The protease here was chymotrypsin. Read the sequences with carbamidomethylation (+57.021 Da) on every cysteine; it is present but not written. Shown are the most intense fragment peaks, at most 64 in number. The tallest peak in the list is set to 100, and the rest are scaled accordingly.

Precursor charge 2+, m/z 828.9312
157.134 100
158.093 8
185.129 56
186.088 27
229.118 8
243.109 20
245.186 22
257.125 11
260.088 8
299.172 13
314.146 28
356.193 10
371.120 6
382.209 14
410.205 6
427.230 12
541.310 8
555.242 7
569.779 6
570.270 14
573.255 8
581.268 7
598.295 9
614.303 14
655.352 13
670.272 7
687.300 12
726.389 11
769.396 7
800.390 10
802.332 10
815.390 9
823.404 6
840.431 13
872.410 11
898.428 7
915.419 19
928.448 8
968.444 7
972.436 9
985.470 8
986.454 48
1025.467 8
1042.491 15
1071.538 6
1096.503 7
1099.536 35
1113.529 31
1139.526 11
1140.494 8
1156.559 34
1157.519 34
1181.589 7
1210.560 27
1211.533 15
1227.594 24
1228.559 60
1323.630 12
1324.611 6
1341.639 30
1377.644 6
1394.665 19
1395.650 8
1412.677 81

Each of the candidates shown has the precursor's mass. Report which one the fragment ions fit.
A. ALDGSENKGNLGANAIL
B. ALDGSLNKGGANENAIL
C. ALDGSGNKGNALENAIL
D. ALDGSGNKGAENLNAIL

Answer: A
b and y ion matches: 13 for A, 6 for B, 8 for C and 7 for D.

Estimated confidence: almost certain, 99%
Identified fragments: 157.13 = a2 | 158.09 = internal-AN-CO | 185.13 = b2 | 186.09 = internal-AN | 229.12 = internal-LD | 243.11 = internal-GAN | 245.19 = y2 | 257.13 = internal-ANA | 260.09 = internal-DGS | 299.17 = internal-NAI | 314.15 = internal-GANA | 356.19 = internal-NLGA | 555.24 = b6-H2O | 569.78 = b12-H2O^2 | 570.27 = b12-NH3^2 | 573.26 = b6 | 614.30 = b13^2 | 670.27 = b7-NH3 | 687.30 = b7 | 815.39 = b8 | 872.41 = b9 | 968.44 = b10-H2O | 986.45 = b10 | 1071.54 = a11 | 1099.54 = b11 | 1139.53 = b12-NH3 | 1156.56 = b12 | 1210.56 = b13-NH3 | 1227.59 = b13 | 1323.63 = b14-H2O | 1324.61 = b14-NH3 | 1341.64 = b14 | 1394.67 = b15-H2O | 1395.65 = b15-NH3 | 1412.68 = b15